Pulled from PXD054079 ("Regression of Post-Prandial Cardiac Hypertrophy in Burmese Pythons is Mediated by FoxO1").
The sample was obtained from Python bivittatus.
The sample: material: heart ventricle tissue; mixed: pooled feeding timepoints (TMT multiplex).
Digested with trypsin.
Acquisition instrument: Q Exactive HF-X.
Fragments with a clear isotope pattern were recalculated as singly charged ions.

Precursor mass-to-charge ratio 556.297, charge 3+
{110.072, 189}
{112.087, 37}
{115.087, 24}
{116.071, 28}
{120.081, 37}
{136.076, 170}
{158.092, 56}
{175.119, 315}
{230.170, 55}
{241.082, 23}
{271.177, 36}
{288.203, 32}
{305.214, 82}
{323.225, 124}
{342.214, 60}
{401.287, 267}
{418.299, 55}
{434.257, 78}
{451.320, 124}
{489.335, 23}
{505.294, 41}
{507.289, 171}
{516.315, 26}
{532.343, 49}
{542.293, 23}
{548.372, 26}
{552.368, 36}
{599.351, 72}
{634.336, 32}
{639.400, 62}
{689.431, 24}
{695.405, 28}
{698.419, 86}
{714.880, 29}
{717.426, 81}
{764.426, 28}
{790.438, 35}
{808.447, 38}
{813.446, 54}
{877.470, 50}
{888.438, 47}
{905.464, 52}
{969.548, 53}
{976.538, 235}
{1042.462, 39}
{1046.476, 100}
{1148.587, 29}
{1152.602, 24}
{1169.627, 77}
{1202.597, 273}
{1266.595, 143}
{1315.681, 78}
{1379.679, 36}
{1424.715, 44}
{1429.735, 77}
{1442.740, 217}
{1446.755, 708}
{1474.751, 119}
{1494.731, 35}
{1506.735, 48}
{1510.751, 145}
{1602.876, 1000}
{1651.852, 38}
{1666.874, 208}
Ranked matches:
#1 [TMTpro]-EAERDVM[Oxidation]DLLR, secure, 99%
PTMs: a TMTpro tag on the N-terminus and oxidation on M7 | Monoisotopic mass: 1665.8681 Da | Matched intensity: 36% | Source protein: Laminin subunit gamma-1 (LAMC1, A0A9F2N4C2) | Precursor neutral mass: 1665.869 Da
Marked peaks: y1 = 175.119, b8-CH4SO = 1202.597, y3 = 401.287, precursor = 1666.874, b8 = 1266.595, b10-H2O = 1474.751, y6-CH4SO = 698.419, intact tag = 305.214, b1 = 434.257, b9-CH4SO = 1315.681, y10-CH4SO = 1169.627, y5-CH4SO = 599.351, y1-NH3 = 158.092, y7-CH4SO = 813.446, y8-CH4SO = 969.548, b5 = 905.464, a5 = 877.470, b5-NH3 = 888.438, b2 = 505.294, R-NH3 immonium = 112.087, y2-NH3 = 271.177, b9 = 1379.679, b4 = 790.438, y2 = 288.203, b3 = 634.336, y4 = 516.315